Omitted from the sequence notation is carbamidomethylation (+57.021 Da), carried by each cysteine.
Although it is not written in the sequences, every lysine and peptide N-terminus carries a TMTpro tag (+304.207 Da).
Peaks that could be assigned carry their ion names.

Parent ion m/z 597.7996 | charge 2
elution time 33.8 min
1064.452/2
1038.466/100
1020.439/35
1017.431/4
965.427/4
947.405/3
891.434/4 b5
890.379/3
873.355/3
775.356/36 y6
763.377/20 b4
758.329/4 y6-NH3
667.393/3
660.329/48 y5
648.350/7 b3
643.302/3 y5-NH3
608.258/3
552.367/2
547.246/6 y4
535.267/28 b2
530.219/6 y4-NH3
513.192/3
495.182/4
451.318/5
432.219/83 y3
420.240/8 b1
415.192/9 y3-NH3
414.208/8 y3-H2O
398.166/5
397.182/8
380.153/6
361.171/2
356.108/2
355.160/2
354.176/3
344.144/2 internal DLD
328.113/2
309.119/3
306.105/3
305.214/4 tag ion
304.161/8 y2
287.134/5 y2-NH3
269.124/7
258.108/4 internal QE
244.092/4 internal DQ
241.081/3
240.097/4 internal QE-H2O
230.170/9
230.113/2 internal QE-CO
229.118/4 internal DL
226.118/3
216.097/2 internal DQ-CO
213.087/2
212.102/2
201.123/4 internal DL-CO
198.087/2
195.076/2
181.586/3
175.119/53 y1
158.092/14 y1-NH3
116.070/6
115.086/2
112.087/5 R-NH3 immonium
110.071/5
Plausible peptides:
1) DDLDQER - 99%
Mods: only the fixed ones
Formula: C42[13C]7H80N12[15N]2O20
Monoisotopic mass: 1193.5849 Da
Precursor mass error: -0.2 ppm
Share of listed intensity explained: 60%
Measured neutral mass: 1193.585 Da

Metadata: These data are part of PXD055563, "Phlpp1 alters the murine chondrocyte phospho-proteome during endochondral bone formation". The sample was obtained from Mus musculus. Conditions of this sample: material: chondrocytes; extract: total protein (unenriched); fraction: 12. The protease used was trypsin. The instrument in this experiment was Orbitrap Fusion Lumos.